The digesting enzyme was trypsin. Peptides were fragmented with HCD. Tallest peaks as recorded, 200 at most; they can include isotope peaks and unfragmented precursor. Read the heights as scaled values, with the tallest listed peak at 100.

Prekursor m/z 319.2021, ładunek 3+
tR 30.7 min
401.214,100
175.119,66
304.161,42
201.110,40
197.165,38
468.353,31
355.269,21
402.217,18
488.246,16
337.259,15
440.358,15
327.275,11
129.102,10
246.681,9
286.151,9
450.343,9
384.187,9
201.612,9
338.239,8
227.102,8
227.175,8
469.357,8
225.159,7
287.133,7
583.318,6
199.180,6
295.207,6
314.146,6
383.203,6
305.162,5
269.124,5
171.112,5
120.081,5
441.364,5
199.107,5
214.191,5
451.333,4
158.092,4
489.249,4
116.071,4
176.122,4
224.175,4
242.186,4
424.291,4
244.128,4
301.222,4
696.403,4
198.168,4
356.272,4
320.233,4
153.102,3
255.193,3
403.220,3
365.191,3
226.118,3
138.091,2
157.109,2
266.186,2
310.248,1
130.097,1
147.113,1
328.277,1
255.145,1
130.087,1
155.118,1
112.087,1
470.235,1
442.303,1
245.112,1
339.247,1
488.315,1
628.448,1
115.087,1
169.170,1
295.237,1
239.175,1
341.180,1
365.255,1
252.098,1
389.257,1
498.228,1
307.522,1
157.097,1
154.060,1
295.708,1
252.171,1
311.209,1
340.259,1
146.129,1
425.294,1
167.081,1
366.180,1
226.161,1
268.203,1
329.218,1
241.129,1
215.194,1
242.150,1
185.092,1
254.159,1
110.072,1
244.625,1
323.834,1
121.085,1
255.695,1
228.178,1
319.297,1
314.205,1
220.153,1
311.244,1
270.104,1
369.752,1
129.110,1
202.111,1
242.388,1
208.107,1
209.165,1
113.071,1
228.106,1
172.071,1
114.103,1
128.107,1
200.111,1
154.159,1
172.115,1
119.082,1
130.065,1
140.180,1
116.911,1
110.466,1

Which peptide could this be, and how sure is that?
KILLSPER, 99%

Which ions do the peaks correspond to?
112.09 [imm R-NH3], 157.10 [internal SP-CO], 157.11 [y1-H2O], 158.09 [y1-NH3], 167.08 [internal SP-H2O], 175.12 [y1], 176.12 [y1+i], 185.09 [internal SP], 199.11 [internal PE-CO], 199.18 [internal IL-CO], 200.11 [internal PE-CO+i], 201.11 [y3²⁺], 201.61 [y3²⁺+i], 214.19 [a2], 215.19 [a2+i], 224.18 [b2-H2O], 225.16 [b2-NH3], 226.16 [b2-NH3+i], 227.10 [internal PE], 227.18 [internal IL], 228.11 [internal PE+i], 228.18 [internal IL+i], 242.19 [b2], 244.63 [y4²⁺], 286.15 [y2-H2O], 287.13 [y2-NH3], 304.16 [y2], 305.16 [y2+i], 314.21 [internal LLS], 327.28 [a3], 328.28 [a3+i], 337.26 [b3-H2O], 338.24 [b3-NH3], 340.26 [internal ILL], 355.27 [b3], 356.27 [b3+i], 383.20 [y3-H2O], 384.19 [y3-NH3], 401.21 [y3], 402.22 [y3+i], 403.22 [y3+2i], 440.36 [a4], 441.36 [a4+i], 450.34 [b4-H2O], 468.35 [b4], 469.36 [b4+i], 470.24 [y4-H2O], 488.25 [y4], 489.25 [y4+i], 583.32 [y5-H2O], 696.40 [y6-H2O]

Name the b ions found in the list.
b2, b3 and b4.

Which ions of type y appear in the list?
y1, y2, y3 and y4.

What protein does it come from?
DNA-directed RNA polymerase II subunit RPB1 (POLR2A, P24928), residues 213 to 220.

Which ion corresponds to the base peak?
The ion y3 gives the peak at m/z 401.214; it corresponds to the last 3 residues (PER), charge 1+.